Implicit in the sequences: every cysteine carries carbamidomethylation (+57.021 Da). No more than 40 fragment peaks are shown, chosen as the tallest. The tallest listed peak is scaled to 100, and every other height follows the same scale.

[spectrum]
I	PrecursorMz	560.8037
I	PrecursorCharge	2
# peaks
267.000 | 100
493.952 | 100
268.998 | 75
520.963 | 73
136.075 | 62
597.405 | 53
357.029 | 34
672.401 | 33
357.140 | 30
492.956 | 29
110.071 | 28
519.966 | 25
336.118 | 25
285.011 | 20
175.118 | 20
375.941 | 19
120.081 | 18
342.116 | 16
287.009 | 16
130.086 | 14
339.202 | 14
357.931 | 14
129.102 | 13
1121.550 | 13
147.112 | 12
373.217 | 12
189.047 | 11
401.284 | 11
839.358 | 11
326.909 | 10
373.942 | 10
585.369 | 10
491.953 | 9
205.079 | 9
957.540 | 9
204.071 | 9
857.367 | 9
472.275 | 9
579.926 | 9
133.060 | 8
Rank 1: YGDLSVIPTR - 99%
Molecular formula: C50H81N13O16
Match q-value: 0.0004
Neutral mass: 1119.593 Da
Peaks accounted for:
136.08	imm. Y
175.12	y1
336.12	b3
373.22	y3
585.37	y5
672.40	y6
957.54	y9

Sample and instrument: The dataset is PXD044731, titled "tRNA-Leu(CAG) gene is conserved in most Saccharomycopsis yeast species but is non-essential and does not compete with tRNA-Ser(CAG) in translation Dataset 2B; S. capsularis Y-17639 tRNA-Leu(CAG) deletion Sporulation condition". In terms of species, the sample is from Saccharomycopsis capsularis. Cells scraped from YM agar after 24 days; Preomics iST lysis, LysC/trypsin digestion, optional iST fractionation; C18 nanoLC (60 or 180 min gradient) on Q Exactive, data-dependent top-12 HCD. Experimental condition: strain: NRRL Y-17639; genotype: tRNA-Leu(CAG) deletion; material: cells; treatment: sporulation condition; medium: YM agar; time: 24 days at 25 °C. Protease used: trypsin. Spectra from Q Exactive. Peaks come from MaxQuant's processed lists, in which most multiply charged fragments are given as 1+.